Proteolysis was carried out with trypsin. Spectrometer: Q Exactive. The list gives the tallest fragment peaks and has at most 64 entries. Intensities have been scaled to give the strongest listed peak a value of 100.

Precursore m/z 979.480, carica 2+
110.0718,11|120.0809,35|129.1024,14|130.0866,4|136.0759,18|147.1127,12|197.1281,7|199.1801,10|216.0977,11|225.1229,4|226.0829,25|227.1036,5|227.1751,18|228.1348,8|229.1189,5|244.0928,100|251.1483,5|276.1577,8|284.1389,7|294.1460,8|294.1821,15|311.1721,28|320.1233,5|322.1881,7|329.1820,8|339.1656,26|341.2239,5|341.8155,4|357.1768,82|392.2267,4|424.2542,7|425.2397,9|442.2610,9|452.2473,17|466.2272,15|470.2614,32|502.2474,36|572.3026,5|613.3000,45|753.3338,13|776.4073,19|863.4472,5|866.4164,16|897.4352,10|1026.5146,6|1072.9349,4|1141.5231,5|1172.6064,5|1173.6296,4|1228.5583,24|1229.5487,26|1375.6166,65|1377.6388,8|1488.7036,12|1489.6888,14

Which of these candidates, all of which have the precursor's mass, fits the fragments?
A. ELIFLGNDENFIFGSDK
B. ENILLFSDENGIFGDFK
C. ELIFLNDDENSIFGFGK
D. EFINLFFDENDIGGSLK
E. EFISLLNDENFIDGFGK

Option: B; peptide: ENILLFSDENGIFGDFK.

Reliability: 99%
Explained peaks: imm(F) 120.0809, y1-H2O+ 129.1024, y1-NH3+ 130.0866, y1+ 147.1127, internal-IL-CO 199.1801, a2+ 216.0977, b2-H2O+ 226.0829, internal-IL 227.1751, internal-NI 228.1348, b2+ 244.0928, y2+ 294.1821, internal-FGD 320.1233, a3+ 329.1820, b3-H2O+ 339.1656, b3+ 357.1768, b4-H2O+ 452.2473, y4+ 466.2272, b4+ 470.2614, y5+ 613.3000, y8+ 897.4352, y10+ 1141.5231, y11+ 1228.5583, y12+ 1375.6166, y13+ 1488.7036